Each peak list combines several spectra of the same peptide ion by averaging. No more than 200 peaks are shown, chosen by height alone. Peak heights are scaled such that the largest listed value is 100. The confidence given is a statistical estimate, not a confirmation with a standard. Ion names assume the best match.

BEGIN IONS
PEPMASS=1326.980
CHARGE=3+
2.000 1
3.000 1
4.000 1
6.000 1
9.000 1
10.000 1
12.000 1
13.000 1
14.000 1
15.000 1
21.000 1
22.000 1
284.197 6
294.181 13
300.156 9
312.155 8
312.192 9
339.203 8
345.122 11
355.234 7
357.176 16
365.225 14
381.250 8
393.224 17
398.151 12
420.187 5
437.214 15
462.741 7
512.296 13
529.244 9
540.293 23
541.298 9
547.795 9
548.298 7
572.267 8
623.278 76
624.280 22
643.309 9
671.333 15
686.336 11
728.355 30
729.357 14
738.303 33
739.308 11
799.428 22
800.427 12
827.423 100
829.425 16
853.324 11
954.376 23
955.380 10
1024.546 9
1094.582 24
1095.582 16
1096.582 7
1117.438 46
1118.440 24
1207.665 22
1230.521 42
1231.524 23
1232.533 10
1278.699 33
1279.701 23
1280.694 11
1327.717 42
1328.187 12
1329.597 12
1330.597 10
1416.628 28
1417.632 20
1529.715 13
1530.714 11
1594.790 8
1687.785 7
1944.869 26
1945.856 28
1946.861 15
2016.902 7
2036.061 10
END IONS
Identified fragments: y3 at 437.214, y5 at 623.278, y6 at 738.303, y7 at 853.324, y8 at 954.376, y9 at 1117.438, y10 at 1230.521, y11 at 1329.597, y12 at 1416.628, y13 at 1529.715, y15 at 1687.785, y17 at 1944.869, b4 at 393.224, b5 at 540.293, b6 at 671.333, b7 at 728.355, b8 at 827.423, b9^2 at 462.741, b11 at 1094.582, b11^2 at 547.795, b12 at 1207.665, b13 at 1278.699, y3-NH3 at 420.187, a4 at 365.225, a5 at 512.296, a8 at 799.428, internal VAI at 284.197, internal PTI-H2O at 294.181, internal PTI at 312.192, internal PC(+57.02)S at 345.122, internal VAIA at 355.234, internal PVAI at 381.250, internal PC(+57.02)SAL at 529.244, b5 M+1 at 541.298, b11^2 M+1 at 548.298, y5 M+1 at 624.280, b7 M+1 at 729.357, y6 M+1 at 739.308, a8 M+1 at 800.427, y8 M+1 at 955.380, b11 M+1 at 1095.582, b11 M+2 at 1096.582, y9 M+1 at 1118.440, y10 M+1 at 1231.524, y10 M+2 at 1232.533, b13 M+1 at 1279.701, b13 M+2 at 1280.694, y11 M+1 at 1330.597, y12 M+1 at 1417.632, y13 M+1 at 1530.714, y17 M+1 at 1945.856, y17 M+2 at 1946.861
Sequence: ALAHFMGVPVAIAPTIASTDAPC(+57.02)SALSVIYTDDGEFDR
ID confidence: 99%
Other possibilities: none close
Molecular formula: C176H272N44O57S2; Intensity explained: 84%; Cleavages seen: 21 of 37; Residues whose order the peaks leave open: A1-H4, V10-A11, P14-A21, P22-C23, S24-A25, G34-E35, F36-R38

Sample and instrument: The sample was sourced from Escherichia coli. The fragmentation method was HCD.